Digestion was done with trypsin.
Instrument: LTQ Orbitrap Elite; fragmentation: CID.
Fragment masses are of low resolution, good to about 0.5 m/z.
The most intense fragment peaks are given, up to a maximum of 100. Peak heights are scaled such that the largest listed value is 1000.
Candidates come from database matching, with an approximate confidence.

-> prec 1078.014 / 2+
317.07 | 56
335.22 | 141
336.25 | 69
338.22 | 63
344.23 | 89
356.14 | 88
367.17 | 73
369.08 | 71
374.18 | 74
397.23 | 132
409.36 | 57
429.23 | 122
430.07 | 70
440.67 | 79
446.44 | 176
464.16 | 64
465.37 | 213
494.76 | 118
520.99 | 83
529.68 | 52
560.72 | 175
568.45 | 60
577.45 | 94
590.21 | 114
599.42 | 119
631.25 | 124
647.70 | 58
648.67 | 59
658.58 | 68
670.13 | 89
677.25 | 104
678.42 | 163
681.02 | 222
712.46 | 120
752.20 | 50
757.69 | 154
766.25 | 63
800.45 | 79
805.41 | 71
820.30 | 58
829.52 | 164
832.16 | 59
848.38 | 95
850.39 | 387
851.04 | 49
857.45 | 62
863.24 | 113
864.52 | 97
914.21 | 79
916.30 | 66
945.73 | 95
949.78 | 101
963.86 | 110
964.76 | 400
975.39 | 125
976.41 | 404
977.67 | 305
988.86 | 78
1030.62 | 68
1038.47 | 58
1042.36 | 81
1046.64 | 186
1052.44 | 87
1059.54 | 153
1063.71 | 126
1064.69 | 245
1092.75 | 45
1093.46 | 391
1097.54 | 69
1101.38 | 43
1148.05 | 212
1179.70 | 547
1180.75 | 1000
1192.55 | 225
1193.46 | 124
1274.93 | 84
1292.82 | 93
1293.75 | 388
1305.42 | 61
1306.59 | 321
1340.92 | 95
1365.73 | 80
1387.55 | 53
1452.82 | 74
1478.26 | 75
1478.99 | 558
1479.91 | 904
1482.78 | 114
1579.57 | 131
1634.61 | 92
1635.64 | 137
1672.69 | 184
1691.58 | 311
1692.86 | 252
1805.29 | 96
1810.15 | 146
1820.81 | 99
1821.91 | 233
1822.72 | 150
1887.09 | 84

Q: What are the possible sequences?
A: DFEEGVWLSELSDAIETSK [99%]

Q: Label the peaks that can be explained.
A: {"y3-H2O": 317.07, "y3": 335.22, "b3-H2O": 374.18, "y4": 464.16, "b4": 520.99, "y5": 577.45, "y11 2+": 590.21, "y6-NH3": 631.25, "b6": 677.25, "y8": 850.39, "b7": 863.24, "b8": 976.41, "b9": 1063.71, "y11": 1179.70, "b10": 1192.55, "b10 M+1": 1193.46, "y12": 1292.82, "b11": 1305.42, "y13": 1478.99, "y15": 1634.61, "b15": 1691.58, "b16": 1820.81}

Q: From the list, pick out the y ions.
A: y3, y4, y5, y8, y11, y12, y13 and y15.

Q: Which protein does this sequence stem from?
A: Glutarate 2-hydroxylase (glaH, P76621), residues 252 to 270.

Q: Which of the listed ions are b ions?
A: b4, b6, b7, b8, b9, b10, b11, b15 and b16.

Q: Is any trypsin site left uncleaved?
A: No, none.